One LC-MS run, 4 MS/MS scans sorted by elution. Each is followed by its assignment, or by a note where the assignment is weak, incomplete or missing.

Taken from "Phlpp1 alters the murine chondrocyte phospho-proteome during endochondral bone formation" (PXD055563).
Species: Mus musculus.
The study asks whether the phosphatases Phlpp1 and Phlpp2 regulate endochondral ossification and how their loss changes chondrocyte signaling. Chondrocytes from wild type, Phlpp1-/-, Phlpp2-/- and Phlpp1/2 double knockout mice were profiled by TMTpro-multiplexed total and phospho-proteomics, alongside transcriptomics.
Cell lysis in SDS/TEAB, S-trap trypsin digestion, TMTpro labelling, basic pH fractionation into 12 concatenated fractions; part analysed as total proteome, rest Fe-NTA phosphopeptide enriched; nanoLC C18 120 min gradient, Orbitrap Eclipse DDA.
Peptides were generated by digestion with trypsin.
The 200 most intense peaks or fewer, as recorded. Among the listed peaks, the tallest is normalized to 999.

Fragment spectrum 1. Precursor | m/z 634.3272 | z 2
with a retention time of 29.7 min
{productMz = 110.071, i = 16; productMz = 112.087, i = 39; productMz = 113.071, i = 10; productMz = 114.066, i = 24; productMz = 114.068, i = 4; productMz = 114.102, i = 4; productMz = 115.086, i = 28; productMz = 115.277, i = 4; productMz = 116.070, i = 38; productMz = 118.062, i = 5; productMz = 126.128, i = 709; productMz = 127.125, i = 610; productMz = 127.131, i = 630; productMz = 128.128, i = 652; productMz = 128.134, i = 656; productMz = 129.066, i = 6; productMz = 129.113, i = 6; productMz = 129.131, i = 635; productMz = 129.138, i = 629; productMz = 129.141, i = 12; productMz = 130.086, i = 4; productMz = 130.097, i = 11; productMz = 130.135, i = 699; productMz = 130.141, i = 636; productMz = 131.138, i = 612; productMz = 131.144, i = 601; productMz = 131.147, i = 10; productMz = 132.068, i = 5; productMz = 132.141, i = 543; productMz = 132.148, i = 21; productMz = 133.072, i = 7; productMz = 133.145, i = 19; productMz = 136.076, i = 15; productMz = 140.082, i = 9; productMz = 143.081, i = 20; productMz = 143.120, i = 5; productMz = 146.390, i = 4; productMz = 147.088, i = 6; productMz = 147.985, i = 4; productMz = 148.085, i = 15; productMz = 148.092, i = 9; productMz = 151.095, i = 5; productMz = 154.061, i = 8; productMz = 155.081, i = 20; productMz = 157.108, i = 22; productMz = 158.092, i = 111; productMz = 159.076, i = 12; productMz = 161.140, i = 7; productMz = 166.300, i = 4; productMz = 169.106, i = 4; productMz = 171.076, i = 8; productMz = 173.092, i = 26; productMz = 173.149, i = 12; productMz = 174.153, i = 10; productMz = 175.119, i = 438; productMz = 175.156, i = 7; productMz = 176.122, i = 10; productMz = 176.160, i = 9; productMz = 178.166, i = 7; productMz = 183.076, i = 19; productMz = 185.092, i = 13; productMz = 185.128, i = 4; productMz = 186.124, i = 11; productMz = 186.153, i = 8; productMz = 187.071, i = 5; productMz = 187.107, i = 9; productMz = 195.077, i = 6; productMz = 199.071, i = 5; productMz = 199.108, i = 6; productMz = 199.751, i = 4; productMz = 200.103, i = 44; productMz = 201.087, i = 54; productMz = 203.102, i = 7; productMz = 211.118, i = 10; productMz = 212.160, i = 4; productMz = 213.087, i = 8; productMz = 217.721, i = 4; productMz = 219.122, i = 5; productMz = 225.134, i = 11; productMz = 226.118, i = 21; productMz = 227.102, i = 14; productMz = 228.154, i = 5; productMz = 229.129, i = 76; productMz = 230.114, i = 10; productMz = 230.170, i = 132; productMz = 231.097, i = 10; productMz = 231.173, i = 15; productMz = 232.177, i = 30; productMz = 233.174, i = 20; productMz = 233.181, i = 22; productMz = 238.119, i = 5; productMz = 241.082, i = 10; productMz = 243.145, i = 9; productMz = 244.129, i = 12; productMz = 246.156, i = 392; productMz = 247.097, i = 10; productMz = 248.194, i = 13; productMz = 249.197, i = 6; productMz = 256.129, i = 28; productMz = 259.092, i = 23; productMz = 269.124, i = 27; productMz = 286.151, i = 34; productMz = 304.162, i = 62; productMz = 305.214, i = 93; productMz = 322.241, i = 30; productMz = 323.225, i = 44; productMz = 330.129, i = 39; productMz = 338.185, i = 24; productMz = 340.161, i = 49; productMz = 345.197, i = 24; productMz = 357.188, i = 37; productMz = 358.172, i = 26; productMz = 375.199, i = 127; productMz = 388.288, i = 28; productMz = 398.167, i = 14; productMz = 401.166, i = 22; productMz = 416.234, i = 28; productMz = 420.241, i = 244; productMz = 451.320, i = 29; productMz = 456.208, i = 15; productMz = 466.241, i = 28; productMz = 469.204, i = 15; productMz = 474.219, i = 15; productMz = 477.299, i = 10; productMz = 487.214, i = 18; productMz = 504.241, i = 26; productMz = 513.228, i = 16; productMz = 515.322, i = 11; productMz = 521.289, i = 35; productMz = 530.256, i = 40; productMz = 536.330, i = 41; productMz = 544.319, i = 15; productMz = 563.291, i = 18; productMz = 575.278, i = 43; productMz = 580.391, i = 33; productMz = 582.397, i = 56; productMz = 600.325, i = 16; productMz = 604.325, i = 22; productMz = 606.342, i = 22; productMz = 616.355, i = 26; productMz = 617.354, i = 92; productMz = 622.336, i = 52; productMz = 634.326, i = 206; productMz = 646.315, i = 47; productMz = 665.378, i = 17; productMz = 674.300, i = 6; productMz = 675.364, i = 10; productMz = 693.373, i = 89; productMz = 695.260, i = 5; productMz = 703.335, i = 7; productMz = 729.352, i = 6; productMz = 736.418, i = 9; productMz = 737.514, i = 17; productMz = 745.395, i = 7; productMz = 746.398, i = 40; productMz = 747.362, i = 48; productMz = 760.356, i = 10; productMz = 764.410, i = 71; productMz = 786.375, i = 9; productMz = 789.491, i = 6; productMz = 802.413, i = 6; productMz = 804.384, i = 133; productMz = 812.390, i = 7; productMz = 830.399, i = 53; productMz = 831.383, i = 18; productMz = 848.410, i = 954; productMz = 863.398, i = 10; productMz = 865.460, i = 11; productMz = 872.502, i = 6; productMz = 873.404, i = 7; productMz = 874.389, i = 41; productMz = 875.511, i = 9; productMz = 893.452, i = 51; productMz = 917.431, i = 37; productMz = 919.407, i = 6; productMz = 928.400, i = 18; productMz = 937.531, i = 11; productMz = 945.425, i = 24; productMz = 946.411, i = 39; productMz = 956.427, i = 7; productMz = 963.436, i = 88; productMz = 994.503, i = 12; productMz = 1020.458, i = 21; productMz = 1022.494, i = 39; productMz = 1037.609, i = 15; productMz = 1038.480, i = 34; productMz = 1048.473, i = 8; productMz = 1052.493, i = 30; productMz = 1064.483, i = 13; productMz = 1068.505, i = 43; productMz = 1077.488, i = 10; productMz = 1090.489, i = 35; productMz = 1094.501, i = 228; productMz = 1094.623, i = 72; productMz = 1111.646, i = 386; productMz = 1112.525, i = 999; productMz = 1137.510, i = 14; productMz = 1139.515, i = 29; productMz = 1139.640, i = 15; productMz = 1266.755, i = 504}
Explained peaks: y1 175.119, y2 246.156, y3 375.199, y4 504.241, y5 575.278, y6 646.315, y7 747.362, y8 848.410, b1 420.241, b2 521.289, b3 622.336, b4 693.373, b5 764.410, b6 893.452, b7 1022.494, y1-H2O 157.108, y1-NH3 158.092, y2-NH3 229.129, y3-H2O 357.188, y3-NH3 358.172, y4-NH3 487.214, y7-H2O 729.352, y8-H2O 830.399, y8-NH3 831.383, b3-H2O 604.325, b4-H2O 675.364, b5-H2O 746.398, a4 665.378, a5 736.418, a6 865.460, a7 994.503, precursor++ 634.326, int(AA-CO) 115.086, int(AA) 143.081, int(TA-H2O) 155.081, int(TA) 173.092, int(AE-H2O) 183.076, int(TT-H2O) 185.092, int(AE) 201.087, int(TT) 203.102, int(TAA-H2O) 226.118, int(EE-CO) 231.097, int(EE-H2O) 241.082, int(TAA) 244.129, int(EE) 259.092, int(AEE) 330.129, int(AAEE) 401.166, imm. R-NH3 112.087, imm. R 129.113, cleaved tag 305.214, reporter 126.128, reporter 127.125, reporter 127.131, reporter 128.128, reporter 128.134, reporter 129.131, reporter 129.138, reporter 129.141, reporter 130.135, reporter 130.141, reporter 131.138, reporter 131.144, reporter 131.147, reporter 132.141, reporter 132.148, reporter 133.145, y1 isotope 176.122
Best hit: (tmtpro)-N(deam)TTAAEEAR (99%)
Elemental formula: C45[13C]7H87N13[15N]2O21 | Theoretical neutral mass: 1266.6376 Da | Precursor mass error: +1.7 ppm | Intensity explained: 71% | Bond coverage: 8 of 8 | Organism: Mus musculus | Measured neutral mass: 1266.640 Da

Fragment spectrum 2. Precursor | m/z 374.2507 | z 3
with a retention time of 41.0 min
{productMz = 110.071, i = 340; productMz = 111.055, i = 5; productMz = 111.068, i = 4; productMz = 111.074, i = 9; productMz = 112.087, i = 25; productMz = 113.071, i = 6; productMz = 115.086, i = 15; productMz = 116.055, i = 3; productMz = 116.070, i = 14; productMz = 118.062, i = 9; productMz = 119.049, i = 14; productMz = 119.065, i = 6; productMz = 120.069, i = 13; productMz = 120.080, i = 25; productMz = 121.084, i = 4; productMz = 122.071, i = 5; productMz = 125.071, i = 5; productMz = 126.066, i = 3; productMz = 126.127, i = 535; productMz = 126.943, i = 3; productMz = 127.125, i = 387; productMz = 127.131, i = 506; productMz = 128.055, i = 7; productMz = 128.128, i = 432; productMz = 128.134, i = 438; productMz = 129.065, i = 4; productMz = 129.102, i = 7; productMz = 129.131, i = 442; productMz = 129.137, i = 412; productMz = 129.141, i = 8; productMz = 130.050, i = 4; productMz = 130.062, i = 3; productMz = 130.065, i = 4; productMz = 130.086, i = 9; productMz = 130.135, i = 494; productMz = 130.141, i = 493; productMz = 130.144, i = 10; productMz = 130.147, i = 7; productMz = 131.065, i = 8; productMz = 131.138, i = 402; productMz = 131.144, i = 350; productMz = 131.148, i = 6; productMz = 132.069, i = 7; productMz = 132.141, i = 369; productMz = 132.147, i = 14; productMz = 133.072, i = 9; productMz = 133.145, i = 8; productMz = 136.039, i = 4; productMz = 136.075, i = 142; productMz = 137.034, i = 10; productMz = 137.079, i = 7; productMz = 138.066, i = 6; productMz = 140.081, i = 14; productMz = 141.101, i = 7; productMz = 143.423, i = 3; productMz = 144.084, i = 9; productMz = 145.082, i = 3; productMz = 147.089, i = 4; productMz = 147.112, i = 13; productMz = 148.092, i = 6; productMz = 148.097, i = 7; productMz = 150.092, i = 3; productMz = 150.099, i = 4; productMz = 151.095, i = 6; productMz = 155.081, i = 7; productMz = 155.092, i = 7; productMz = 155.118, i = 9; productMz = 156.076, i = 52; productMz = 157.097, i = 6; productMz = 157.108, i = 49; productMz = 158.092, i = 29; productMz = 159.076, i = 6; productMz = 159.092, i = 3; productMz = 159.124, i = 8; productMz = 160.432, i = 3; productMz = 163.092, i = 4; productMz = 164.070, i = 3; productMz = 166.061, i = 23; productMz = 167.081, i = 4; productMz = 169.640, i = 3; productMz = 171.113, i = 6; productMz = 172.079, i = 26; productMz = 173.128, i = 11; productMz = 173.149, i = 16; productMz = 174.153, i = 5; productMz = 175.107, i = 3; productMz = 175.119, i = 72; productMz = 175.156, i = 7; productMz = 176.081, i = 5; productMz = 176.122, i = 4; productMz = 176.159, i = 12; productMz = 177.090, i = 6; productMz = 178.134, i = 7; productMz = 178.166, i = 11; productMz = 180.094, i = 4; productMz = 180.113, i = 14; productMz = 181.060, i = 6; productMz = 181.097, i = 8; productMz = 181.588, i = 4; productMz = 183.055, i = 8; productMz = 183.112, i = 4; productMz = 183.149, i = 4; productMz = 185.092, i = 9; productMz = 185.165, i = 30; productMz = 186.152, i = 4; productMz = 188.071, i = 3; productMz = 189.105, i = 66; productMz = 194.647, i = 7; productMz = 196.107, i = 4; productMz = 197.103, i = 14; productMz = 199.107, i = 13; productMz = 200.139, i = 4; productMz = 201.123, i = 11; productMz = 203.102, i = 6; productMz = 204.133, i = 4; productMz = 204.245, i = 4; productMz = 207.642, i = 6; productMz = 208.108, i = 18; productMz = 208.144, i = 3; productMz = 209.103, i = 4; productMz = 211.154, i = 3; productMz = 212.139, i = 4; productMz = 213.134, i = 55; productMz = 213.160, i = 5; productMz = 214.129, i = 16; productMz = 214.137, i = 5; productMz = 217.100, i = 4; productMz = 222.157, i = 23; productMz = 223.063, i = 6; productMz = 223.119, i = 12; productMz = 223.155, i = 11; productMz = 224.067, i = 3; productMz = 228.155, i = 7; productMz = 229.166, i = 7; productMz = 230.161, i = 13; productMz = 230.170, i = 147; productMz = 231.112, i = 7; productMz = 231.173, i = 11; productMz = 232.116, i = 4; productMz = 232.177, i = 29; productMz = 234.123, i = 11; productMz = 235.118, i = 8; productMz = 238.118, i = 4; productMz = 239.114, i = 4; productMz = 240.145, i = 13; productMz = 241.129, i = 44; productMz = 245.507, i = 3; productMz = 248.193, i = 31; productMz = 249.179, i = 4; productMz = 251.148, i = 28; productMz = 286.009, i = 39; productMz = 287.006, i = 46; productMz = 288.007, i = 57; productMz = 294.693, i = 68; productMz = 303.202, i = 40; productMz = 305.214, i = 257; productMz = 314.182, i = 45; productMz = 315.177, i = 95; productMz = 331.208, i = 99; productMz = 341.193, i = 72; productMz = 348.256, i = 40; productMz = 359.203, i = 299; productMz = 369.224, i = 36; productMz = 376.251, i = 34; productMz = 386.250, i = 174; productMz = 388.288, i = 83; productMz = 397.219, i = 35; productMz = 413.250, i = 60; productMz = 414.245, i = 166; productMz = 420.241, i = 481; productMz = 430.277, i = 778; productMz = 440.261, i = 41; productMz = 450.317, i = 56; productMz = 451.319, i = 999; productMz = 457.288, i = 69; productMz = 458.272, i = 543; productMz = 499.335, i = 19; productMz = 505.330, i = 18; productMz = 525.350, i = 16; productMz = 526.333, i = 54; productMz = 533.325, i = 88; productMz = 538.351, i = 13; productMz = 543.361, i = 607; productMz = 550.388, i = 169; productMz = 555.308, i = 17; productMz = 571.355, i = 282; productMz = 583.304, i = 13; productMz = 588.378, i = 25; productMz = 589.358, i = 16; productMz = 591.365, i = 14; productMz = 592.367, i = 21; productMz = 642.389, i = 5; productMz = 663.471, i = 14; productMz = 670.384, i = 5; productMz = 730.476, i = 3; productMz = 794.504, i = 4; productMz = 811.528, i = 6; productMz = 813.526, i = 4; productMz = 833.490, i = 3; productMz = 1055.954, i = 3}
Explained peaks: y1 451.319, y2 550.388, y3 663.471, b3 359.203, b4 458.272, b5 571.355, b2-H2O 240.145, b2-NH3 241.129, b3-H2O 341.193, b4-H2O 440.261, a2 230.161, a3 331.208, a4 430.277, a5 543.361, imm. R-NH3 112.087, cleaved tag 305.214, reporter 126.127, reporter 127.125, reporter 127.131, reporter 128.128, reporter 128.134, reporter 129.131, reporter 129.137, reporter 129.141, reporter 130.135, reporter 130.141, reporter 130.144, reporter 130.147, reporter 131.138, reporter 131.144, reporter 131.148, reporter 132.141, reporter 132.147, reporter 133.145
Best hit: RTTVLVK(tmtpro) (95%)
Elemental formula: C44[13C]7H94N12[15N]2O13 | Theoretical neutral mass: 1119.7300 Da | Precursor mass error: +0.2 ppm | Intensity explained: 71% | Bond coverage: 4 of 6 | Organism: Bos taurus | Measured neutral mass: 1119.730 Da

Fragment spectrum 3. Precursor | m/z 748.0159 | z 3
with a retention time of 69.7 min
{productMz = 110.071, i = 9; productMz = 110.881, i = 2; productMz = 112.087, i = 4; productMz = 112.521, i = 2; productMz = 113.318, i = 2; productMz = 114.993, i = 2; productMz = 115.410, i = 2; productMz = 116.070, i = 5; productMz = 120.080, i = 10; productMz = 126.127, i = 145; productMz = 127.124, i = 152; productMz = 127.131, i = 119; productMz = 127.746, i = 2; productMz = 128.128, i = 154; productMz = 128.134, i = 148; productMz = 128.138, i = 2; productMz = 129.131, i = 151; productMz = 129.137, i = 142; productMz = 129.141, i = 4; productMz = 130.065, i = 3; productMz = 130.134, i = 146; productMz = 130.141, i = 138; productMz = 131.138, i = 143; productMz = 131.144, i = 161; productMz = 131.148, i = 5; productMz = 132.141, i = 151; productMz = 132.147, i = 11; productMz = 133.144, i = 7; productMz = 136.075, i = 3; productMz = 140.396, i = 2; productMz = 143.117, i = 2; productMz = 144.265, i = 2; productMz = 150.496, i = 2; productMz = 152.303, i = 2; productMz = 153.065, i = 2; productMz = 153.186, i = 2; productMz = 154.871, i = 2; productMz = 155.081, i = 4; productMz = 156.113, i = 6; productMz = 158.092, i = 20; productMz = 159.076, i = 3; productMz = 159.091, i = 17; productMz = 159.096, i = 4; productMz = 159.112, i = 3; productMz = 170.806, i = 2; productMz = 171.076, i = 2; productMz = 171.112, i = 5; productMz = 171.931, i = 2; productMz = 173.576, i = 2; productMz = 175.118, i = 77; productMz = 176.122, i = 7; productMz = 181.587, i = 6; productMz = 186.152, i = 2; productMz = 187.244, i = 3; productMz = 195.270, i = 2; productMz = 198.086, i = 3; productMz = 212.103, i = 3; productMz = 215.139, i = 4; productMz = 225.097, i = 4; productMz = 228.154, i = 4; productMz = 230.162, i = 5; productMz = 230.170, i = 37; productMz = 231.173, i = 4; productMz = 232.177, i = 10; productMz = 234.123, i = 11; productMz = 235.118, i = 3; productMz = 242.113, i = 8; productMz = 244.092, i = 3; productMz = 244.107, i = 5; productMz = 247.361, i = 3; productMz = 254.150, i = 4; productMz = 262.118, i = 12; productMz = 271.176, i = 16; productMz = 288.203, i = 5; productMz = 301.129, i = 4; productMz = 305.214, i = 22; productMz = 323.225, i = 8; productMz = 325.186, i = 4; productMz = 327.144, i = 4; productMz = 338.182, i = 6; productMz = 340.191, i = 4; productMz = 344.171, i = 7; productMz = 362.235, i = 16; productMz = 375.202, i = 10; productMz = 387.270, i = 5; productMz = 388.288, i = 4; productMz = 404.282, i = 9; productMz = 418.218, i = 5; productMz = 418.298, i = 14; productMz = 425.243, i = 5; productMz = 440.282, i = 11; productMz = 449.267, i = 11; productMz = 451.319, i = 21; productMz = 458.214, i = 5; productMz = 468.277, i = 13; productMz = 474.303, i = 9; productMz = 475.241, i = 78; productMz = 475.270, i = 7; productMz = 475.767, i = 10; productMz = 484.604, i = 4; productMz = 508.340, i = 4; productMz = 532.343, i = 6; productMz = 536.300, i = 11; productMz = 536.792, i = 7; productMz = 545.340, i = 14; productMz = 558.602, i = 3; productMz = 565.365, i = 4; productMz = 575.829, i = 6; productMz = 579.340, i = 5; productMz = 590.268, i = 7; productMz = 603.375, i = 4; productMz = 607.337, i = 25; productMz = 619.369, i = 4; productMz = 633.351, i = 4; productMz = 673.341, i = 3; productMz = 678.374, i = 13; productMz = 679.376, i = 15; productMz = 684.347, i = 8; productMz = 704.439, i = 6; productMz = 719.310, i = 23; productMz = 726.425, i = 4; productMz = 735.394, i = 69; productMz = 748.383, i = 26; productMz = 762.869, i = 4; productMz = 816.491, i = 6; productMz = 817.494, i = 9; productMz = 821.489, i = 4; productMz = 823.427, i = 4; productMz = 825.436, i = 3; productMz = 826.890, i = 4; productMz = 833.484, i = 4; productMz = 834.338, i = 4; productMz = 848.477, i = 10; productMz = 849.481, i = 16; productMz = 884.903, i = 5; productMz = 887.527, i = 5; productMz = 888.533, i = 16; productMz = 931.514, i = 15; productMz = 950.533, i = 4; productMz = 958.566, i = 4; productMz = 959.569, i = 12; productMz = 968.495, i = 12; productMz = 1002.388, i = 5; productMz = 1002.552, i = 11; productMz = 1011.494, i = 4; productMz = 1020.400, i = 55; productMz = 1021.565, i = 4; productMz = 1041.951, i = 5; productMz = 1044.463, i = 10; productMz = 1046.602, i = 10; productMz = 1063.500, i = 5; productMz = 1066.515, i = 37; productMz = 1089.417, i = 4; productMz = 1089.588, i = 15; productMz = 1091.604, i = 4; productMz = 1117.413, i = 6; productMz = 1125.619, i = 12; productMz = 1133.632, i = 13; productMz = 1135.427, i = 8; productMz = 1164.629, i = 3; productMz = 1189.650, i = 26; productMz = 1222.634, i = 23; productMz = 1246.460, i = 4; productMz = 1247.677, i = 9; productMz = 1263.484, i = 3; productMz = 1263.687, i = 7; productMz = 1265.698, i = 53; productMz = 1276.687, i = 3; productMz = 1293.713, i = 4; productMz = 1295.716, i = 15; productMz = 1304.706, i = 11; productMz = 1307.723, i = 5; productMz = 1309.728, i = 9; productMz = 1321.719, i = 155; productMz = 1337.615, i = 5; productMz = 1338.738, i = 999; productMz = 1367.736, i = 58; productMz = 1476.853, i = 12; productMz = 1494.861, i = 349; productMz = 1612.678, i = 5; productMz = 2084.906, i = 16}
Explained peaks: y1 175.118, y3 418.218, y4 475.241, y5 590.268, y6 719.310, y7 834.338, y9 1020.400, y10 1135.427, y11 1263.484, b1 418.298, b2 565.365, b7 1222.634, b11++ 826.890, y1-NH3 158.092, y2-NH3 344.171, y4-NH3 458.214, y9-H2O 1002.388, y10-H2O 1117.413, y11-NH3 1246.460, b3-NH3 704.439, b4-NH3 833.484, imm. R-NH3 112.087, imm. F 120.080, imm. W 159.091, cleaved tag 305.214, reporter 126.127, reporter 127.124, reporter 127.131, reporter 128.128, reporter 128.134, reporter 128.138, reporter 129.131, reporter 129.137, reporter 129.141, reporter 130.134, reporter 130.141, reporter 131.138, reporter 131.144, reporter 131.148, reporter 132.141, reporter 132.147, reporter 133.144, y1-NH3 isotope 159.096, y1 isotope 176.122
Best hit: (tmtpro)-IFREEQN(deam)GEDEDGGWR (80%); else another sequence or form (20%)
Measured neutral mass: 2241.026 Da

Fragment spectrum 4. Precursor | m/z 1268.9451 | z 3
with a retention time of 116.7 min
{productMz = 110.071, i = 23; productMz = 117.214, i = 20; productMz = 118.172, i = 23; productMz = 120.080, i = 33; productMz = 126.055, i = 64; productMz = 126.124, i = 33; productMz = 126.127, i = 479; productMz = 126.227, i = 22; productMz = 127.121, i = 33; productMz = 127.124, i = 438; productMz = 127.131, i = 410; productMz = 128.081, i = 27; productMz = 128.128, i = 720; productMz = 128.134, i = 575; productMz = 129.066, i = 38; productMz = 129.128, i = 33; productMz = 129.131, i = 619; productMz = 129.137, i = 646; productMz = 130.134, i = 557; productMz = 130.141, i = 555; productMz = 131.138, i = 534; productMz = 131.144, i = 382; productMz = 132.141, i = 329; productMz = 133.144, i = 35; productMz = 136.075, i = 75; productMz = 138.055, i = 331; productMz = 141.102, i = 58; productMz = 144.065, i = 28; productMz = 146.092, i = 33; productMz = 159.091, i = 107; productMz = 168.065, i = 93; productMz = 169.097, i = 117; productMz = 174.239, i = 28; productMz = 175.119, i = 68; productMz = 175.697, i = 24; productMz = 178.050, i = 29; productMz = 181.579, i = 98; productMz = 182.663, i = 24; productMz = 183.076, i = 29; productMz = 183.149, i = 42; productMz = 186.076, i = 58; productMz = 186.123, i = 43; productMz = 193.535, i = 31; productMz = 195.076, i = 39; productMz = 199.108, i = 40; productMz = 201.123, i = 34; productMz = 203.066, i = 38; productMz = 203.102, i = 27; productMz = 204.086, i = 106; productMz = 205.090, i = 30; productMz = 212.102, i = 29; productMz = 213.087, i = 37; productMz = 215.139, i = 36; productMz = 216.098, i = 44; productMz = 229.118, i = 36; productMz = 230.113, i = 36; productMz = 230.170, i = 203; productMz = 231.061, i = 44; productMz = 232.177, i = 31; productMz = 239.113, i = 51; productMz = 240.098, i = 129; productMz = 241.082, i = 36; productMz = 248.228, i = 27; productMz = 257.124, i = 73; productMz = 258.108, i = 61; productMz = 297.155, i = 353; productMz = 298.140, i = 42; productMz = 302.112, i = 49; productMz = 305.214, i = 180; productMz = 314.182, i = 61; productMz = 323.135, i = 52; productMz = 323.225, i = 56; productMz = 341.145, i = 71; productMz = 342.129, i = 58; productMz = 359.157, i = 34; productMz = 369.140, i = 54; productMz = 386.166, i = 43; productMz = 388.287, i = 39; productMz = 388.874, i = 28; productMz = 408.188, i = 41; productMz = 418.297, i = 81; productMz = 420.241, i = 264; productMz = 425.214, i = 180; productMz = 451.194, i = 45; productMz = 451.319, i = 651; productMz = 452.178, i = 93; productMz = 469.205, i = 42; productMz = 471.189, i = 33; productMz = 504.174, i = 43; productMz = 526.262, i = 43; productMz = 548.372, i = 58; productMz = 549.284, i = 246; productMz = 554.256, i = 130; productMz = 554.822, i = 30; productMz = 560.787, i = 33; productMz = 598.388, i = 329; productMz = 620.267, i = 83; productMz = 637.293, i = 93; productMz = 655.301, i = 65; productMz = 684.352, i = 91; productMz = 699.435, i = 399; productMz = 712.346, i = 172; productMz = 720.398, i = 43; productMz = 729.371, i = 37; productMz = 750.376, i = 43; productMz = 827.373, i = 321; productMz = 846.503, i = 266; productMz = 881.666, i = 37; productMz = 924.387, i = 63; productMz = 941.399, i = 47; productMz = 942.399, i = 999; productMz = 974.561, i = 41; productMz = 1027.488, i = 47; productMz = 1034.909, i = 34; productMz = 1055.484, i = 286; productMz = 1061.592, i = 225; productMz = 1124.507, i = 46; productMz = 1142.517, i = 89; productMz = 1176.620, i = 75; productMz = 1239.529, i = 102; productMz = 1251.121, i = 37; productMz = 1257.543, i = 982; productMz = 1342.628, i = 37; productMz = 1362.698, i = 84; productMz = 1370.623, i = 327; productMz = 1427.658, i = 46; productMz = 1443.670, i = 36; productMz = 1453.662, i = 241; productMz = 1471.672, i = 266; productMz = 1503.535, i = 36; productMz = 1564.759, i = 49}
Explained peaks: y1 451.319, y2 598.388, y3 699.435, y4 846.503, y5 974.561, y6 1061.592, y7 1176.620, y8 1362.698, y10 1564.759, b1 420.241, b2 549.284, b3 712.346, b4 827.373, b5 942.399, b6 1055.484, b7 1142.517, b8 1257.543, b9 1370.623, b10 1471.672, b5-H2O 924.387, b7-H2O 1124.507, b8-H2O 1239.529, b10-H2O 1453.662, a3 684.352, a6 1027.488, a9 1342.628, a10 1443.670, int(PA-CO) 141.102, int(PA) 169.097, int(TP) 199.108, int(LS) 201.123, int(SD) 203.066, int(LT) 215.139, int(SQ) 216.098, int(DL) 229.118, int(QE-CO) 230.113, int(DD) 231.061, int(QE-H2O) 240.098, int(QQ) 257.124, int(QE) 258.108, int(PAQ) 297.155, int(DW) 302.112, int(QET-H2O) 341.145, int(QET) 359.157, int(QQE) 386.166, int(PAQQ) 425.214, int(SDWD) 504.174, int(PAQQE) 554.256, int(PAQQET) 655.301, imm. F 120.080, imm. Y 136.075, imm. W 159.091, cleaved tag 305.214, reporter 126.124, reporter 126.127, reporter 127.121, reporter 127.124, reporter 127.131, reporter 128.128, reporter 128.134, reporter 129.128, reporter 129.131, reporter 129.137, reporter 130.134, reporter 130.141, reporter 131.138, reporter 131.144, reporter 132.141, reporter 133.144
Best hit: (tmtpro)-DEYDDLSDLTPAQQETLSDWDSQFTFK(tmtpro) picked at isotope +2 (99%)
Elemental formula: C156[13C]14H250N34[15N]4O60 | Theoretical neutral mass: 3801.8031 Da | Intensity explained: 83% | Bond coverage: 19 of 26 | Organism: Mus musculus | Measured neutral mass: 3803.813 Da (M+2 peak)